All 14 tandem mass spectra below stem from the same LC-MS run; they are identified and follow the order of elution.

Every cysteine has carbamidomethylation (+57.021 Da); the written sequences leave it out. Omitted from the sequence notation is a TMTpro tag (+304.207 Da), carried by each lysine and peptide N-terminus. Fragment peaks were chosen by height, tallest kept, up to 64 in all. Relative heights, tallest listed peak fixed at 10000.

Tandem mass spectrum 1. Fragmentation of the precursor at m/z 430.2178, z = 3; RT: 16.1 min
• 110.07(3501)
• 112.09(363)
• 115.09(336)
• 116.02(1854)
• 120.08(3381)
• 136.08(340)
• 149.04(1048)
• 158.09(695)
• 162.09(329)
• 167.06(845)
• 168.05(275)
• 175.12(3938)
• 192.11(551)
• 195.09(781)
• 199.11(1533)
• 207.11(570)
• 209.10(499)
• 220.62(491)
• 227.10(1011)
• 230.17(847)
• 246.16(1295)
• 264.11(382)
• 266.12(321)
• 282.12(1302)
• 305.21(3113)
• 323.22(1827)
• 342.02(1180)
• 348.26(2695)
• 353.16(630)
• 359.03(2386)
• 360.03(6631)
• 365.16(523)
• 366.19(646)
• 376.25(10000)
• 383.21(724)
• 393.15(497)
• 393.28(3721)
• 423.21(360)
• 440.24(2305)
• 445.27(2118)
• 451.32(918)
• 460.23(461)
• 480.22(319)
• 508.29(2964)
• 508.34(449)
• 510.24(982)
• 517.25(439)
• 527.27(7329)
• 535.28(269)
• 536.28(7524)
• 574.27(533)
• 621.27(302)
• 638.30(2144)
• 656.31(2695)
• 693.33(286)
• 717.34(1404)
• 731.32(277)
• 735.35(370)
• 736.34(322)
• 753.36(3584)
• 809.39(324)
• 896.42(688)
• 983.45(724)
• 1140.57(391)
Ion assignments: 110.07 imm H, 112.09 imm R-NH3, 158.09 y1-NH3, 175.12 y1, 192.11 y3++, 195.09 int(GH), 199.11 int(PE-CO), 209.10 int(HA), 220.62 y4++, 227.10 int(PE), 246.16 y2, 264.11 int(SGH-H2O), 266.12 int(GHA), 282.12 int(SGH), 305.21 tag ion, 348.26 a1, 353.16 int(SGHA), 366.19 y3-NH3, 376.25 b1, 383.21 y3, 423.21 y4-NH3, 440.24 y4, 508.29 a2, 510.24 y5-NH3, 527.27 y5, 536.28 b2, 638.30 y6-H2O, 656.31 y6, 735.35 y7-H2O, 736.34 y7-NH3, 753.36 y7
Assignment: ACPESGHAR, 99%

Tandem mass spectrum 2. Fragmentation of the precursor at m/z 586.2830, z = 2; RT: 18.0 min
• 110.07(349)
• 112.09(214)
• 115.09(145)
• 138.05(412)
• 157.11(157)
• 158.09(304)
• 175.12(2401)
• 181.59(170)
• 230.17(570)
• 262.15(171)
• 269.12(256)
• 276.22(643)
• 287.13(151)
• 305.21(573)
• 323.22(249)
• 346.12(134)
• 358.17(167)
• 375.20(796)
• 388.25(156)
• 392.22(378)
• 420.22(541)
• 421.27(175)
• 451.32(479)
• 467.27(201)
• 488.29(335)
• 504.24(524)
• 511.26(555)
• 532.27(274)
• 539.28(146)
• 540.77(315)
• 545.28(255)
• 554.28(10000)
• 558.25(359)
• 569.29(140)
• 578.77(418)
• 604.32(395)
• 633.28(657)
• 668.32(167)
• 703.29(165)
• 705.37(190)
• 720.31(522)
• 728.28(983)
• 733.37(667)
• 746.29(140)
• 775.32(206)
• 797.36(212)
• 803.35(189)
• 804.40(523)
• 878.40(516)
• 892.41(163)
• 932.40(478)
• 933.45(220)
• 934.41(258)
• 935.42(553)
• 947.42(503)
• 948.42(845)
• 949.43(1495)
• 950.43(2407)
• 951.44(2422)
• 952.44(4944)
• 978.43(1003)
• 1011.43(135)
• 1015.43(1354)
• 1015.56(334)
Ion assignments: 112.09 imm R-NH3, 157.11 y1-H2O, 158.09 y1-NH3, 175.12 y1, 287.13 y2-NH3, 305.21 tag ion, 358.17 y3-NH3, 375.20 y3, 504.24 y4, 539.28 b2, 554.28 prec-CH4SO++, 604.32 b3-CH4SO, 633.28 y5, 668.32 b3, 703.29 y6-NH3, 720.31 y6, 733.37 b4-CH4SO, 797.36 b4, 804.40 b5-CH4SO, 933.45 b6-CH4SO
Assignment: M(+15.99)SEEAER, 90%

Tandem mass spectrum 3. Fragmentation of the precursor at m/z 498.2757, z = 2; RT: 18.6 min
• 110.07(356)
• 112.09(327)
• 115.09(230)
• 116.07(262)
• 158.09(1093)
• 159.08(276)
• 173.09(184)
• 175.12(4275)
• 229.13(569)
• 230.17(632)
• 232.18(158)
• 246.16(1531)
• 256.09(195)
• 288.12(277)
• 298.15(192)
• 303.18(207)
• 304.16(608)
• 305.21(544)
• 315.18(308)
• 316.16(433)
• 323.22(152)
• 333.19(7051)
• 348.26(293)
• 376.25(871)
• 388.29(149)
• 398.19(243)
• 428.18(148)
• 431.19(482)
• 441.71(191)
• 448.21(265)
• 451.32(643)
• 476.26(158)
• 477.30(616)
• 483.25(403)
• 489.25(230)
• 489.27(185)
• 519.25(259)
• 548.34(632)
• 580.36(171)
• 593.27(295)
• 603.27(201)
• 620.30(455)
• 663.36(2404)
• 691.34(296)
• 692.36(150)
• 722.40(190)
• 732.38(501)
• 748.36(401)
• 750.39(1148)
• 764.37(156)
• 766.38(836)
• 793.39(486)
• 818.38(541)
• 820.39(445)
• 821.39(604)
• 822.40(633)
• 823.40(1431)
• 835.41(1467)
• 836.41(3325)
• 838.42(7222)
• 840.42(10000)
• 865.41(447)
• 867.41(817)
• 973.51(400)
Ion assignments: 112.09 imm R-NH3, 158.09 y1-NH3, 175.12 y1, 229.13 y2-NH3, 246.16 y2, 288.12 int(TAD), 305.21 tag ion, 315.18 y3-H2O, 316.16 y3-NH3, 333.19 y3, 348.26 a1, 376.25 b1, 431.19 y4-NH3, 448.21 y4, 477.30 b2, 489.27 prec-H2O++, 519.25 y5, 548.34 b3, 603.27 y6-NH3, 620.30 y6, 663.36 b4, 722.40 a5, 732.38 b5-H2O, 750.39 b5
Assignment: ATADSAR, 99%

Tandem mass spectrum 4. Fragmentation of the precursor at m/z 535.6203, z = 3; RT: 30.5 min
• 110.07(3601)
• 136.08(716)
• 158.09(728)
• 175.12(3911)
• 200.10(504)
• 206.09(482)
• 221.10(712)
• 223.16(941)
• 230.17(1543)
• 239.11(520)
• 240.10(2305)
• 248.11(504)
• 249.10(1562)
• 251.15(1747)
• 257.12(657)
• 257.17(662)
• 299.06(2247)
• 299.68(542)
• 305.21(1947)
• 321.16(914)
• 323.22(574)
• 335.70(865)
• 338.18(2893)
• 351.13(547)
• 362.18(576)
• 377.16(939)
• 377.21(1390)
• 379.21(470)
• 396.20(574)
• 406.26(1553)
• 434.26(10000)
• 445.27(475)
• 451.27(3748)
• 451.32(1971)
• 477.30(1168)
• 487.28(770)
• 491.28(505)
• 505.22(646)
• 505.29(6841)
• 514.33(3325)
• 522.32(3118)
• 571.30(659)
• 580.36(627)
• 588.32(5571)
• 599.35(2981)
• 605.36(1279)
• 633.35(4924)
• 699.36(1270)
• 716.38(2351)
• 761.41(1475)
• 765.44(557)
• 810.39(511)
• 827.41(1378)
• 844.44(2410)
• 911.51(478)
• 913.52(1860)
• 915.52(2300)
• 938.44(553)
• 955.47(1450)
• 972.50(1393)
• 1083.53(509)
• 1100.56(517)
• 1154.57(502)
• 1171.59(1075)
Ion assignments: 110.07 imm H, 136.08 imm Y, 158.09 y1-NH3, 175.12 y1, 200.10 int(AQ), 223.16 int(HL-CO), 251.15 int(HL), 257.12 int(QQ), 305.21 tag ion, 321.16 y2-NH3, 338.18 y2, 379.21 int(QHL), 406.26 a1, 434.26 b1, 451.27 y3, 477.30 a2, 487.28 b2-H2O, 505.29 b2, 571.30 y4-NH3, 588.32 y4, 605.36 a3, 633.35 b3, 699.36 y5-NH3, 716.38 y5, 761.41 b4, 827.41 y6-NH3, 844.44 y6, 955.47 y7-NH3, 972.50 y7, 1083.53 y8-NH3, 1100.56 y8, 1171.59 y9
Assignment: EAQQQQHLYR, 99%

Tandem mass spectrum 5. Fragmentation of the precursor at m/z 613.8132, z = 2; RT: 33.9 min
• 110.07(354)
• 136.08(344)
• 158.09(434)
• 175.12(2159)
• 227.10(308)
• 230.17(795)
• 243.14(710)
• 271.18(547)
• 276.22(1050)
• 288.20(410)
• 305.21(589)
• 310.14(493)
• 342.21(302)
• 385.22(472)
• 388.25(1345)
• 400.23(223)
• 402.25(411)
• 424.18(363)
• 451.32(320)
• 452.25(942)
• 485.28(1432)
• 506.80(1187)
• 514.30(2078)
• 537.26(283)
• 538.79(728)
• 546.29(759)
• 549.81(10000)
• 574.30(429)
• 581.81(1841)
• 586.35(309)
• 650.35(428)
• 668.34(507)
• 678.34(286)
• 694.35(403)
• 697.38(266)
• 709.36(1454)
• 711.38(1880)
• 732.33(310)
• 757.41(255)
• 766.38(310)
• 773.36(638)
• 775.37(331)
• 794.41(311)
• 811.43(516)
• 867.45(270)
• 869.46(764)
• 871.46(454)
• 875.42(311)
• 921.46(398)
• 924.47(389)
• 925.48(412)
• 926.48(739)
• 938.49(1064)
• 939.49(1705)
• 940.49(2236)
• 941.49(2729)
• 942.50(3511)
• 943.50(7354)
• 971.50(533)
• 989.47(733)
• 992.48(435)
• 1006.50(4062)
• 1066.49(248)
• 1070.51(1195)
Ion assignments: 158.09 y1-NH3, 175.12 y1, 271.18 y2-NH3, 288.20 y2, 305.21 tag ion, 385.22 y3-NH3, 402.25 y3, 452.25 b1, 485.28 y4-CH4SO, 581.81 prec-CH4SO++, 650.35 a3, 678.34 b3, 711.38 y6-CH4SO, 775.37 y6, 875.42 b5-CH4SO
Assignment: M(+15.99)PEM(+15.99)NIR, 90%

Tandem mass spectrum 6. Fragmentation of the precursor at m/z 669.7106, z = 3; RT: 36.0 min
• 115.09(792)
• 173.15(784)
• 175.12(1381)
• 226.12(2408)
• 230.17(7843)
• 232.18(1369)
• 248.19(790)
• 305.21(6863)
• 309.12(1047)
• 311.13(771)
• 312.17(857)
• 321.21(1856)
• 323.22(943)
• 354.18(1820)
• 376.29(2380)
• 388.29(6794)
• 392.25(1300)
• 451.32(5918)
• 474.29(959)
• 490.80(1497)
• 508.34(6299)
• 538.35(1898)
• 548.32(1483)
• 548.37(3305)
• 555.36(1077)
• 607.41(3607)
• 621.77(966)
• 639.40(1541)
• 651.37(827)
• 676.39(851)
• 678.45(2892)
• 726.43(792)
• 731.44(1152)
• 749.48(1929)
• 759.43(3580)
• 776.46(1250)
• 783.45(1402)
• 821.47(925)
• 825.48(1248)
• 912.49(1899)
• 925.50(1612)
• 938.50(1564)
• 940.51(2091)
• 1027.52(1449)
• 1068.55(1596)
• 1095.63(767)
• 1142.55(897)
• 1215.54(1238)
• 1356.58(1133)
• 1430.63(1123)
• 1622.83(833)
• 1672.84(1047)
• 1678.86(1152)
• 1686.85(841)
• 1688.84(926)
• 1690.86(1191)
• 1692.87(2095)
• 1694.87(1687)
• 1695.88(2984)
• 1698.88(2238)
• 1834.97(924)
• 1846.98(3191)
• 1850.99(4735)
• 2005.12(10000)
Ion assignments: 305.21 tag ion, 451.32 y1, 490.80 b3++, 538.35 y2, 548.32 b4++, 639.40 y3, 726.43 y4, 783.45 y5, 912.49 y6, 1027.52 y7, 1095.63 b4, 1142.55 y8
Assignment: KQDDEGSTSK, 90%

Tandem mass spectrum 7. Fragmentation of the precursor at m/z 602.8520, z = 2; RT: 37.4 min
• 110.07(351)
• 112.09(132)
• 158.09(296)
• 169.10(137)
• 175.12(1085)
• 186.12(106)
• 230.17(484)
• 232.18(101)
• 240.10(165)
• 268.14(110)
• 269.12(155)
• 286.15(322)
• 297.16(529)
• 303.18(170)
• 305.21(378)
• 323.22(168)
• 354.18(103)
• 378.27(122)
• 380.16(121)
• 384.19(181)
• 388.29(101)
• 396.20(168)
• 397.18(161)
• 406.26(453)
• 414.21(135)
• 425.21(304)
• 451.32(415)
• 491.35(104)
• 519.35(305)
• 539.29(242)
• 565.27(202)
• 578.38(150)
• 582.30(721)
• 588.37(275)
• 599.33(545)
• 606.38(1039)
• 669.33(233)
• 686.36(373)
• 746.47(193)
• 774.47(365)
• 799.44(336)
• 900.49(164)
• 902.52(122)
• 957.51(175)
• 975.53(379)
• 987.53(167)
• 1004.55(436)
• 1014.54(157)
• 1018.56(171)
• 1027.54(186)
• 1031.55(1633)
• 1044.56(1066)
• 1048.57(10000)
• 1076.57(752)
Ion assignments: 112.09 imm R-NH3, 158.09 y1-NH3, 175.12 y1, 286.15 y2-NH3, 297.16 int(PAQ), 303.18 y2, 305.21 tag ion, 378.27 a1, 384.19 int(SPAQ), 406.26 b1, 414.21 y3-NH3, 425.21 int(PAQQ), 491.35 a2, 519.35 b2, 578.38 a3, 582.30 y5-NH3, 588.37 b3-H2O, 599.33 y5, 606.38 b3, 669.33 y6-NH3, 686.36 y6, 746.47 a5, 774.47 b5, 799.44 y7, 902.52 b6
Assignment: TLSPAQQR, 99%

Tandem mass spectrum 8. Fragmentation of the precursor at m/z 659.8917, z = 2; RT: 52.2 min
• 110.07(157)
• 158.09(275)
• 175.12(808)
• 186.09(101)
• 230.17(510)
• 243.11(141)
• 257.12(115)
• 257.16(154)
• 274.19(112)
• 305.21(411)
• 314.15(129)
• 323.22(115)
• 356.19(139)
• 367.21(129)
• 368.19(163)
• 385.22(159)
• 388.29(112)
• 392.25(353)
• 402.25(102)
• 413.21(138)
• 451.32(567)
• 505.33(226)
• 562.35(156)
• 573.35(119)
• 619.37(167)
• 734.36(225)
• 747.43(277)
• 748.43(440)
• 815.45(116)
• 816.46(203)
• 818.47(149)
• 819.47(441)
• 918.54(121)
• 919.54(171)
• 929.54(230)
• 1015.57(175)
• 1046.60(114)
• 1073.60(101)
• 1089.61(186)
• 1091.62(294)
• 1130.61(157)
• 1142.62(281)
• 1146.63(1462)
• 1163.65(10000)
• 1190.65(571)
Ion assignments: 158.09 y1-NH3, 175.12 y1, 257.16 y2-NH3, 274.19 y2, 305.21 tag ion, 385.22 y3-NH3, 392.25 b1, 402.25 y3, 505.33 b2, 562.35 b3, 619.37 b4, 747.43 b5, 818.47 b6
Assignment: SLGGQAVQVR, 90%

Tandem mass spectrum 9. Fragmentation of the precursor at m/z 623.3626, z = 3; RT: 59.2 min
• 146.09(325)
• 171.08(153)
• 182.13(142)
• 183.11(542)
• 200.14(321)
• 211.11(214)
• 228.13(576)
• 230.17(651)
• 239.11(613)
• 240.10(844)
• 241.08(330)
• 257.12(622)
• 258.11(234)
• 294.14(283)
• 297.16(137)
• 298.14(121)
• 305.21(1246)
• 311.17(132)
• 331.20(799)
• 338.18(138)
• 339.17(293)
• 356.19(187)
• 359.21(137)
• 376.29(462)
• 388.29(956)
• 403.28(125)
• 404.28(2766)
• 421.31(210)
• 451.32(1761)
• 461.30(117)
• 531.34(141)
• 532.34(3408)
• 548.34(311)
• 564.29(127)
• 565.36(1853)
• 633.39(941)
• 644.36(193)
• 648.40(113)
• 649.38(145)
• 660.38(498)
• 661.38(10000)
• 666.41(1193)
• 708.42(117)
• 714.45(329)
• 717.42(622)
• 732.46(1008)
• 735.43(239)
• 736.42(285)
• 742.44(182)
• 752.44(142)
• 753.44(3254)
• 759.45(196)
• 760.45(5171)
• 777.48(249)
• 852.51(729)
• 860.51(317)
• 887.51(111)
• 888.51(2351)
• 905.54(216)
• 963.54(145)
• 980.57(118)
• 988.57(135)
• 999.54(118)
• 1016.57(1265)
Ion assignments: 200.14 int(VQ-CO), 228.13 int(VQ), 240.10 int(QE-H2O), 257.12 int(QQ), 258.11 int(QE), 305.21 tag ion, 356.19 int(VQQ), 376.29 a1, 404.28 b1, 451.32 y1, 532.34 b2, 548.34 y2-NH3, 565.36 y2, 633.39 a3, 644.36 b3-NH3, 648.40 y3-H2O, 649.38 y3-NH3, 661.38 b3, 666.41 y3, 732.46 a4, 735.43 y4-H2O, 736.42 y4-NH3, 742.44 b4-H2O, 753.44 y4, 760.45 b4, 852.51 y5, 860.51 a5, 888.51 b5, 963.54 y6-NH3, 980.57 y6, 988.57 a6, 999.54 b6-NH3, 1016.57 b6
Assignment: VQEVQQVSTNK, 99%

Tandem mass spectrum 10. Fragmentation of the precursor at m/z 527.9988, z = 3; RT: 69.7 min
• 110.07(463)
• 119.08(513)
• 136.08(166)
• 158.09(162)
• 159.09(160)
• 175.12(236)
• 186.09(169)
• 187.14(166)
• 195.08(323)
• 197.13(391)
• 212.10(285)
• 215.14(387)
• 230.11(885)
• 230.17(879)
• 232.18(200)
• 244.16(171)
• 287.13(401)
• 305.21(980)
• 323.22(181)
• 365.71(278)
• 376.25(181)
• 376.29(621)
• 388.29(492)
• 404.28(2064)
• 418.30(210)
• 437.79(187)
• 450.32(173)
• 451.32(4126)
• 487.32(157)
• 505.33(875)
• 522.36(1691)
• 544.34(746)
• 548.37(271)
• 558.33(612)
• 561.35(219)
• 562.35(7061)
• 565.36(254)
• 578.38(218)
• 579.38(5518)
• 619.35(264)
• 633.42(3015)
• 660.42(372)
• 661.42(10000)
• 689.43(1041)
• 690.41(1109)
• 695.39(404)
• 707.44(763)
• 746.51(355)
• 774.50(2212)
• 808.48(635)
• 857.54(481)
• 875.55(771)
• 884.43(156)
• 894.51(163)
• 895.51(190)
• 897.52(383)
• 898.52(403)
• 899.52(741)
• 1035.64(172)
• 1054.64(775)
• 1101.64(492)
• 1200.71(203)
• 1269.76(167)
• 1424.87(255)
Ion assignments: 158.09 int(QG-CO), 186.09 int(QG), 187.14 int(IT-CO), 197.13 int(IT-H2O), 212.10 int(TQ-H2O), 215.14 int(IT), 230.11 int(TQ), 287.13 int(TQG), 305.21 tag ion, 376.29 a1, 404.28 b1, 451.32 y1, 487.32 b2-H2O, 505.33 b2, 522.36 y2, 544.34 b3-H2O, 562.35 b3, 579.38 y3, 633.42 a4, 661.42 b4, 689.43 y4-H2O, 690.41 y4-NH3, 707.44 y4, 746.51 a5, 774.50 b5, 808.48 y5, 857.54 b6-H2O, 875.55 b6
Assignment: VTGVITQGAK, 99%

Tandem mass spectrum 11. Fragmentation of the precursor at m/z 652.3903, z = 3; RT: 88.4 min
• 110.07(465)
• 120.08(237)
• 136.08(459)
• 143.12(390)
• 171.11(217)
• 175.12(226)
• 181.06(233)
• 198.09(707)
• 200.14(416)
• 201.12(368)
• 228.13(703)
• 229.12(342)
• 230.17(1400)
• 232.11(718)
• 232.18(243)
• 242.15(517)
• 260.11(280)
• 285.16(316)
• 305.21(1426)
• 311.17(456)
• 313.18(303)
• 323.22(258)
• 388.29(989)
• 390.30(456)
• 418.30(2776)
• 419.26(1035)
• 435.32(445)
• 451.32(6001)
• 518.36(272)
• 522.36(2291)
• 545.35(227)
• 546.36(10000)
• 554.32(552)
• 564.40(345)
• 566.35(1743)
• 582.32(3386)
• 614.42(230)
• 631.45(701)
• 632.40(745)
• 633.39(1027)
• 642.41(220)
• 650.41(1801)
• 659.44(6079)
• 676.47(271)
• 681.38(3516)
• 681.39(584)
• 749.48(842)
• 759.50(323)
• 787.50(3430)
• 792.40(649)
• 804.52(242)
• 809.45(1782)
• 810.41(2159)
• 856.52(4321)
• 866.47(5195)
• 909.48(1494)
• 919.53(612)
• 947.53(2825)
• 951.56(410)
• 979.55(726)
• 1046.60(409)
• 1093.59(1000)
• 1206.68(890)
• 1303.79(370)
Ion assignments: 136.08 imm Y, 285.16 int(VQG), 305.21 tag ion, 419.26 b1, 451.32 y1, 522.36 y2, 545.35 y7++, 554.32 a2, 582.32 b2, 632.40 y3-H2O, 633.39 y3-NH3, 650.41 y3, 681.39 b3, 749.48 y4, 809.45 b4, 866.47 b5, 951.56 a6, 979.55 b6, 1093.59 b7, 1206.68 b8
Assignment: NYVQGINLVQAK, 99%
Further peaks fit a co-eluting peptide: LQIQCVVEDDK, charge 3, m/z 652.36; its peaks: 546.36 b2, 566.35 y2, 659.44 b3, 787.50 b4, 810.41 y4, 909.48 y5, 947.53 b5, 1046.60 b6

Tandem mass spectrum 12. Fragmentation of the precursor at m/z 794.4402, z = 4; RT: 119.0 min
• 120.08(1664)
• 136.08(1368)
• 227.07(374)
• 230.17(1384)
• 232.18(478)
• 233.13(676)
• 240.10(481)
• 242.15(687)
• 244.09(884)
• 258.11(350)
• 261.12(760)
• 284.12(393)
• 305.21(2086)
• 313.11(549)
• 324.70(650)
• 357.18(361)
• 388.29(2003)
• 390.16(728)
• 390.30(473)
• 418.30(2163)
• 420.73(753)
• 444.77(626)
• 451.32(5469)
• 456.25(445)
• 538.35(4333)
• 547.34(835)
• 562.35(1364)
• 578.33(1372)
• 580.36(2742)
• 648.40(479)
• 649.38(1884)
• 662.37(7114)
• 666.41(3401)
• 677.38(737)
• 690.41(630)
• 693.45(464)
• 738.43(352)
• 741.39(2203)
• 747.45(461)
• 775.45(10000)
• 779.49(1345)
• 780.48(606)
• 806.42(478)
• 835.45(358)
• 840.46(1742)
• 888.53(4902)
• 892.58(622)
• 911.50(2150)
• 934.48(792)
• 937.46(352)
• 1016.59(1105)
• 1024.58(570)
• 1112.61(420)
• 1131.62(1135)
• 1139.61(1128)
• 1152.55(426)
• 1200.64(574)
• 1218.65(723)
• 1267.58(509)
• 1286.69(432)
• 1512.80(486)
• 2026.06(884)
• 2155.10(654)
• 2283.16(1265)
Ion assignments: 240.10 int(EQ-H2O), 242.15 int(LQ), 244.09 int(QD), 258.11 int(EQ), 305.21 tag ion, 324.70 y3-H2O++, 357.18 int(LQD), 390.30 a1, 418.30 b1, 451.32 y1, 538.35 y2, 547.34 b2, 562.35 int(EK), 648.40 y3-H2O, 649.38 y3-NH3, 662.37 b3, 666.41 y3, 677.38 int(DEK), 690.41 int(KEQ), 747.45 a4, 775.45 b4, 779.49 y4, 806.42 int(DEKE), 888.53 b5, 892.58 y5, 1016.59 b6, 1131.62 b7, 1200.64 y15++, 1218.65 b8, 2026.06 b12, 2155.10 b13, 2283.16 b14
Assignment: LEDLLQDSMDEKEQLIQSK, 99%

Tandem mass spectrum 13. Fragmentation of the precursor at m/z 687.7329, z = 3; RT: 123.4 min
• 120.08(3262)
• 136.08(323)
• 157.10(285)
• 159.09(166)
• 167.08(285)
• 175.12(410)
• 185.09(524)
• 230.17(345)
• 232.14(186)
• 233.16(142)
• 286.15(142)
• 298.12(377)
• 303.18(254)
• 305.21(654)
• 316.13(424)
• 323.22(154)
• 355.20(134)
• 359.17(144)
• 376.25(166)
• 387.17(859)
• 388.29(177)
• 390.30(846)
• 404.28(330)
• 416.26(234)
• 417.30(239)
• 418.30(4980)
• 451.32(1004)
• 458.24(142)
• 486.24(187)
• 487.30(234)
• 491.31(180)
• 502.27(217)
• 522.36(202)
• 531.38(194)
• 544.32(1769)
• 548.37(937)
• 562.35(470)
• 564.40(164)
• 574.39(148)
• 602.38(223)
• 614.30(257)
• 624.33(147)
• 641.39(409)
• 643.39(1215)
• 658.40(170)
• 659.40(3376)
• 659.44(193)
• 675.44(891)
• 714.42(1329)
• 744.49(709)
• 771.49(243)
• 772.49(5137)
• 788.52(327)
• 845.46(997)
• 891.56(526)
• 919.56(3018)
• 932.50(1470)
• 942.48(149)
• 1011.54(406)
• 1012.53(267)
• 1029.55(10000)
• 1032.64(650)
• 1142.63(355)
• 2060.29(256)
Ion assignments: 120.08 imm F, 157.10 int(VG), 167.08 int(PS-H2O), 175.12 y1, 185.09 int(PS), 232.14 y2, 286.15 y3-NH3, 298.12 int(PSM-H2O), 303.18 y3, 305.21 tag ion, 316.13 int(PSM), 355.20 int(PSGL), 359.17 int(MAVG), 387.17 int(PSMA), 390.30 a1, 416.26 y4, 418.30 b1, 458.24 y10-NH3++, 486.24 int(PSMAV), 487.30 y5, 502.27 int(PSGLF), 544.32 y6, 574.39 a3, 602.38 b3, 641.39 b4-H2O, 643.39 y7, 659.40 b4, 714.42 y8, 744.49 a5, 772.49 b5, 845.46 y9, 891.56 a6, 919.56 b6, 932.50 y10, 1011.54 y11-H2O, 1012.53 y11-NH3, 1029.55 y11, 1032.64 b7, 1142.63 y12
Assignment: IPSGLFIPSMAVGAIAGR, 99%

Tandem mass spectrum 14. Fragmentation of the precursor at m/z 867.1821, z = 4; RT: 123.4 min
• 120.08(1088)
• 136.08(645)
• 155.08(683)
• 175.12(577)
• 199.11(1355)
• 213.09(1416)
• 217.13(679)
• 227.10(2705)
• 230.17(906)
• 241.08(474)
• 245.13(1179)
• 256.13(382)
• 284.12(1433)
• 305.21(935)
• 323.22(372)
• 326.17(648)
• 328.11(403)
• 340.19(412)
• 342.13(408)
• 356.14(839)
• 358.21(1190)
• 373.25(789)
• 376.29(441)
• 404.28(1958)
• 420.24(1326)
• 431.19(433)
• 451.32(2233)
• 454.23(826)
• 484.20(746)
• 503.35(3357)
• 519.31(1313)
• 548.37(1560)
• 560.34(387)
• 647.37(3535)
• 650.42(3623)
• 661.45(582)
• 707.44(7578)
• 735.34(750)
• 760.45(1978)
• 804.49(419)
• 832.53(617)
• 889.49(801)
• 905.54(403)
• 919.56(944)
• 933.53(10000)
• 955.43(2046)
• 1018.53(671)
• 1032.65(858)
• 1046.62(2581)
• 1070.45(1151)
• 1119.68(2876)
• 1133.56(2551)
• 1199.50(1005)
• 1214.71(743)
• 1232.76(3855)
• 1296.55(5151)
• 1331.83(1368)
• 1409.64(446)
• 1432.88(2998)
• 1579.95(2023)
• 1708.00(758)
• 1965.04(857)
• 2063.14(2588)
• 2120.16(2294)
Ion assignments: 120.08 imm F, 136.08 imm Y, 175.12 y1, 305.21 tag ion, 326.17 int(PDL), 328.11 int(DPD), 340.19 int(LPE), 342.13 int(EDP), 358.21 int(LPF), 373.25 y3, 420.24 b1, 454.23 int(PDLQ), 519.31 b2, 647.37 b3, 735.34 y6, 760.45 b4, 889.49 b5, 955.43 y8, 1018.53 b6, 1070.45 y9, 1133.56 b7, 1199.50 y10, 1296.55 y11, 1409.64 y12
Assignment: DVQLEEDPDLQLPFLLPEDGYSCDVVR, 99%

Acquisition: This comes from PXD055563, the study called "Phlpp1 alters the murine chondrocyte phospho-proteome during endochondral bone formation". Derived from Mus musculus. Recorded for this sample: material: chondrocytes; extract: total protein (unenriched); fraction: 03. Digestion enzyme: trypsin. Measured on Orbitrap Fusion Lumos.